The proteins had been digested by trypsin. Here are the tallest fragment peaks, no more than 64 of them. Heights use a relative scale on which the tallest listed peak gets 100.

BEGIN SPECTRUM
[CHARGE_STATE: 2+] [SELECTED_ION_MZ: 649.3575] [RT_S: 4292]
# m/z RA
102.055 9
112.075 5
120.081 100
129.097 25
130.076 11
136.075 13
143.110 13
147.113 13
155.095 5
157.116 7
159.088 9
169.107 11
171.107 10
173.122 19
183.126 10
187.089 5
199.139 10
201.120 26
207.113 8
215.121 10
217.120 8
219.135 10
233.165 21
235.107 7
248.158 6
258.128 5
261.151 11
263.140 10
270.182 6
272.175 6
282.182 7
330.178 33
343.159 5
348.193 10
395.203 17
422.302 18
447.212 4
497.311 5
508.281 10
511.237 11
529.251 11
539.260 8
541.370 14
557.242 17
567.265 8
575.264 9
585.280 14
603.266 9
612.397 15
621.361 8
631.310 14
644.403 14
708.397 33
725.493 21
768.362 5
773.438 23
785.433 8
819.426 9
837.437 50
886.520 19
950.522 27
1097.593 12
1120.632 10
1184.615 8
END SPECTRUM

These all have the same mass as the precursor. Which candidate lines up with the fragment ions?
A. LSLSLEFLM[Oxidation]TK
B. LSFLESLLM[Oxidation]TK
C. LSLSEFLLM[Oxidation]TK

Choice B (LSFLESLLM[Oxidation]TK). Matched b and y fragment ions: 7 for A, 12 for B and 8 for C.

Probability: 99%
Identified fragments: imm. E (102.055) | imm. F (120.081) | y1 (147.113) | b2 (201.120) | int SF-CO (207.113) | int SF (235.107) | y2 (248.158) | b3-H2O (330.178) | b3 (348.193) | y3 (395.203) | y4 (508.281) | y5 (621.361) | y6 (708.397) | y7-CH4SO (773.438) | y7-H2O (819.426) | y7 (837.437) | y8-CH4SO (886.520) | y8 (950.522) | y9 (1097.593) | y10 (1184.615)